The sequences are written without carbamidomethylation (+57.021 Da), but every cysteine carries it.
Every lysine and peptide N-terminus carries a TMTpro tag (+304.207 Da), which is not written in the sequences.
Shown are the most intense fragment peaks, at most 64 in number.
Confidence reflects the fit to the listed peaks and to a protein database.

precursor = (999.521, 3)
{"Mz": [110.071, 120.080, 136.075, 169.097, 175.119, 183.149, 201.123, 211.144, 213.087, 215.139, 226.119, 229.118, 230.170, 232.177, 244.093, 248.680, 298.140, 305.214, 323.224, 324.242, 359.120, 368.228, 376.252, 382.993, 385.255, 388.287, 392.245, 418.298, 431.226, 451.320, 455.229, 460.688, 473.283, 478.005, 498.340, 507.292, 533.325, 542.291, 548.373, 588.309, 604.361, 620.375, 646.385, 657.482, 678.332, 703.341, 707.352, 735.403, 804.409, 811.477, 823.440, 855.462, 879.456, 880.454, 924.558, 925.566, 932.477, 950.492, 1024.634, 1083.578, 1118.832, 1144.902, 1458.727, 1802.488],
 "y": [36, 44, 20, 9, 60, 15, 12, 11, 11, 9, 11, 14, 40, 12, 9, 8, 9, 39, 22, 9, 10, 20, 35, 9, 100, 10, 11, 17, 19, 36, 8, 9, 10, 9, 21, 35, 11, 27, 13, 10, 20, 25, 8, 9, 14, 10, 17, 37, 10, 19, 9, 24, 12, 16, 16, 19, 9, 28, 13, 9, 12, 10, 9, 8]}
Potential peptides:
1. AMIDSGASGNFIDQDFVIQNAIPLR, probability 0.90
Molecular formula: C126[13C]7H211N33[15N]2O41S
Calculated monoisotopic mass: 2995.5398 Da
Share of listed intensity explained: 45%
Bonds covered: 11 of 24
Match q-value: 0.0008
Protein match: Retrotransposon-derived protein PEG10 (Peg10, Q7TN75)
Position in protein: 418-442
Species: Mus musculus
Precursor neutral mass: 2995.541 Da
Order not shown by the fragments: S5-G6, S8-V17, Q19-A21, P23-L24
Identified fragments: 385.255 = y3, 175.119 = y1, 120.080 = immonium F, 305.214 = intact tag, 735.403 = b4, 376.252 = b1, 507.292 = b2, 950.492 = b7, 620.375 = b3, 498.340 = y4, 368.228 = y3-NH3, 925.566 = y8 isotope, 811.477 = y7, 924.558 = y8, 879.456 = b6, 359.120 = internal DQD, 932.477 = b7-H2O

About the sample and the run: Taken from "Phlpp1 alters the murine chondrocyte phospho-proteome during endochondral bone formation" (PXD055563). Biological source: Mus musculus. Sample details: material: chondrocytes; extract: total protein (unenriched); fraction: 05. The digestion used trypsin. The mass spectrometer was Orbitrap Fusion Lumos.